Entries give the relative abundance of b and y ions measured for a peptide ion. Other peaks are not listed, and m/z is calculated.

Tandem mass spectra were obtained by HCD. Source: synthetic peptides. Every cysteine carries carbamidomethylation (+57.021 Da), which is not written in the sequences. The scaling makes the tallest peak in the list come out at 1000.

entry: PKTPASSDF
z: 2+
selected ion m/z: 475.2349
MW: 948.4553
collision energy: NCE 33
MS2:
166.09  1000 (y1)
226.15  330 (b2)
248.15  10 (b5++)
281.11  380 (y2)
291.67  30 (b6++)
327.20  220 (b3)
335.18  40 (b7++)
368.15  30 (y3)
392.70  260 (b8++)
455.18  20 (y4)
495.29  80 (b5)
582.32  60 (b6)
623.27  120 (y6)
669.36  80 (b7)
724.31  60 (y7)
784.38  210 (b8)
852.41  80 (y8)
$$$$

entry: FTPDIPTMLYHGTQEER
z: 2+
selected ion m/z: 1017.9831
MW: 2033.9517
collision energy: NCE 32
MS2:
175.12  90 (y1)
249.12  200 (b2)
304.16  100 (y2)
433.20  20 (y3)
461.20  90 (b4)
561.26  20 (y4)
574.29  50 (b5)
632.29  50 (y10++)
662.31  40 (y5)
682.82  30 (y11++)
719.33  260 (y6)
731.34  640 (y12++)
787.89  180 (y13++)
856.39  290 (y7)
893.93  320 (y15++)
903.43  10 (b8)
944.45  20 (y16++)
1019.45  300 (y8)
1132.54  150 (y9)
1263.58  70 (y10)
1364.63  80 (y11)
1461.68  1000 (y12)
1574.76  40 (y13)
1689.79  20 (y14)
1786.84  50 (y15)
$$$$

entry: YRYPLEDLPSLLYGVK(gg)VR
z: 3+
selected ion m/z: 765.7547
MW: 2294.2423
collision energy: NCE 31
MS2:
175.12  80 (y1)
274.19  70 (y2)
320.17  20 (b2)
336.71  10 (y5++)
411.71  20 (b6++)
418.24  130 (y6++)
469.22  110 (b7++)
474.78  30 (y7++)
483.24  30 (b3)
516.33  170 (y3)
525.77  150 (b8++)
574.29  80 (b9++)
615.39  150 (y4)
617.81  110 (b10++)
623.37  200 (y10++)
672.42  880 (y5)
674.35  110 (b11++)
679.91  10 (y11++)
693.37  50 (b5)
730.89  70 (b12++)
812.42  20 (b13++)
822.41  60 (b6)
835.48  1000 (y6)
937.44  510 (b7)
948.56  400 (y7)
1050.53  490 (b8)
1061.65  80 (y8)
1148.68  100 (y9)
1234.61  110 (b10)
1245.73  170 (y10)
1347.69  130 (b11)
1460.78  60 (b12)
$$$$

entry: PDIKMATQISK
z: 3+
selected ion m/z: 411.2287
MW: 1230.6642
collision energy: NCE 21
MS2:
213.09  286 (b2)
453.76  143 (y8++)
454.27  143 (b4)
510.30  428 (y9++)
567.81  1000 (y10++)
576.34  286 (y5)
647.37  286 (y6)
$$$$

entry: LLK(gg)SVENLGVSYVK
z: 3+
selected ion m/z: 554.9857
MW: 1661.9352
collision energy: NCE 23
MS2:
147.11  30 (y1)
227.18  100 (b2)
246.18  20 (y2)
298.18  10 (y5++)
383.23  60 (y7++)
392.73  40 (b6++)
409.24  20 (y3)
440.25  40 (y8++)
449.75  130 (b7++)
469.31  30 (b3)
496.28  230 (y4)
504.77  20 (y9++)
506.30  120 (b8++)
534.81  30 (b9++)
554.31  30 (y10++)
556.35  10 (b4)
584.34  10 (b10++)
595.34  140 (y5)
652.37  1000 (y6)
655.41  50 (b5)
718.89  300 (y12++)
765.45  100 (y7)
775.43  60 (y13++)
784.46  100 (b6)
879.49  90 (y8)
898.50  240 (b7)
1008.54  20 (y9)
1068.60  20 (b9)
$$$$

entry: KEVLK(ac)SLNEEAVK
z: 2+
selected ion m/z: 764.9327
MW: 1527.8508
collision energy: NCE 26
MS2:
147.11  310 (y1)
246.18  240 (y2)
258.14  110 (b2)
317.22  250 (y3)
357.21  310 (b3)
446.26  170 (y4)
470.30  250 (b4)
530.29  60 (y9++)
542.31  110 (b9++)
575.30  70 (y5)
586.83  80 (y10++)
606.83  250 (b10++)
636.36  60 (y11++)
640.40  500 (b5)
642.35  270 (b11++)
689.35  190 (y6)
691.88  60 (b12++)
700.89  70 (y12++)
727.43  70 (b6)
802.43  210 (y7)
840.52  140 (b7)
889.46  1000 (y8)
954.56  70 (b8)
1059.57  720 (y9)
1083.60  150 (b9)
1172.65  610 (y10)
1212.65  210 (b10)
1271.72  590 (y11)
1283.68  350 (b11)
1382.75  360 (b12)
1400.76  360 (y12)
$$$$

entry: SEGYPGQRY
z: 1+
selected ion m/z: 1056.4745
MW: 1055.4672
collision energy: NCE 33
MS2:
217.08  59 (b2)
274.10  74 (b3)
338.18  59 (y2)
534.22  59 (b5)
620.32  294 (y5)
783.38  44 (y6)
840.40  1000 (y7)
875.40  162 (b8)
$$$$

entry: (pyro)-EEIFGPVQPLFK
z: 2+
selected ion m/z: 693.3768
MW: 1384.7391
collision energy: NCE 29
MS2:
147.11  120 (y1)
241.08  40 (b2)
294.18  170 (y2)
354.17  630 (b3)
407.27  30 (y3)
414.75  680 (y7++)
443.26  210 (y8++)
501.23  240 (b4)
504.32  820 (y4)
516.80  270 (y9++)
558.26  180 (b5)
573.34  20 (y10++)
632.38  180 (y5)
655.31  20 (b6)
731.45  60 (y6)
754.38  30 (b7)
828.50  670 (y7)
885.52  1000 (y8)
1032.59  170 (y9)
$$$$

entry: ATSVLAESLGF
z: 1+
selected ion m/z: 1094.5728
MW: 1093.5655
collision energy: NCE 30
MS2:
173.09  360 (b2)
223.11  240 (y2)
260.12  360 (b3)
359.19  880 (b4)
472.28  1000 (b5)
543.31  700 (b6)
672.36  480 (b7)
759.39  440 (b8)
$$$$

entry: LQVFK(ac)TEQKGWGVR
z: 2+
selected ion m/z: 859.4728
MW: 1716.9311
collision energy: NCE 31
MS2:
175.12  110 (y1)
242.15  1000 (b2)
274.19  30 (y2)
331.21  130 (y3)
341.22  340 (b3)
488.29  40 (b4)
517.29  90 (y4)
530.78  30 (y9++)
574.31  340 (y5)
615.83  150 (y10++)
658.39  40 (b5)
689.37  370 (y11++)
702.40  180 (y6)
738.90  340 (y12++)
802.93  90 (y13++)
830.46  230 (y7)
888.48  10 (b7)
959.51  300 (y8)
1016.54  40 (b8)
1060.55  830 (y9)
1201.66  10 (b10)
1230.66  500 (y10)
1377.73  620 (y11)
1387.74  40 (b11)
1476.80  440 (y12)
$$$$

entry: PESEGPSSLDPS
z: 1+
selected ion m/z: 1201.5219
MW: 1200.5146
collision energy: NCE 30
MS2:
203.10  70 (y2)
227.10  120 (b2)
314.13  110 (b3)
318.13  30 (y3)
443.18  190 (b4)
597.25  40 (b6)
684.28  90 (b7)
702.33  140 (y7)
759.35  110 (y8)
771.32  130 (b8)
884.40  140 (b9)
975.43  40 (y10)
999.43  1000 (b10)
1096.48  30 (b11)
$$$$

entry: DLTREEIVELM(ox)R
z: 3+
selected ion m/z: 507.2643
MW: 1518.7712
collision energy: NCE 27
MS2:
175.12  70 (y1)
218.12  20 (y3++)
229.12  290 (b2)
282.64  20 (y4++)
322.15  90 (y2)
330.17  10 (b3)
332.18  240 (y5++)
372.68  150 (b6++)
388.72  30 (y6++)
429.22  90 (b7++)
435.24  430 (y3)
478.76  40 (b8++)
486.27  30 (b4)
543.28  10 (b9++)
564.28  1000 (y4)
595.81  40 (y9++)
615.31  50 (b5)
646.34  860 (y10++)
663.35  560 (y5)
673.34  10 (b11++)
702.88  10 (y11++)
744.35  720 (b6)
776.43  50 (y6)
857.44  720 (b7)
956.50  100 (b8)
1085.55  20 (b9)
$$$$

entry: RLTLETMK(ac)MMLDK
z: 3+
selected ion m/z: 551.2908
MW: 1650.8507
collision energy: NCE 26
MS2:
147.11  220 (y1)
262.14  180 (y2)
357.71  70 (b6++)
375.22  190 (y3)
404.21  260 (y6++)
469.73  210 (y7++)
484.32  270 (b4)
506.26  350 (y4)
508.28  80 (b8++)
613.37  480 (b5)
637.30  790 (y5)
714.41  550 (b6)
807.41  1000 (y6)
845.45  210 (b7)
938.45  280 (y7)
1015.56  90 (b8)
1039.50  230 (y8)
$$$$

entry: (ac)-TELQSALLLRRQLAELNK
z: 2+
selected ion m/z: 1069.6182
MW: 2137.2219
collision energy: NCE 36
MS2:
147.11  160 (y1)
261.16  430 (y2)
273.11  390 (b2)
374.24  250 (y3)
386.19  920 (b3)
503.28  130 (y4)
514.25  180 (b4)
574.32  180 (y5)
601.28  230 (b5)
662.39  130 (b11++)
672.32  130 (b6)
677.42  50 (y11++)
687.40  80 (y6)
726.42  120 (b12++)
769.48  200 (y13++)
782.96  130 (b13++)
785.40  190 (b7)
813.00  90 (y14++)
818.48  110 (b14++)
877.03  80 (y15++)
883.00  1000 (b15++)
898.49  90 (b8)
933.57  480 (y16++)
939.54  180 (b16++)
971.56  170 (y8)
996.57  550 (b17++)
1167.67  130 (b10)
$$$$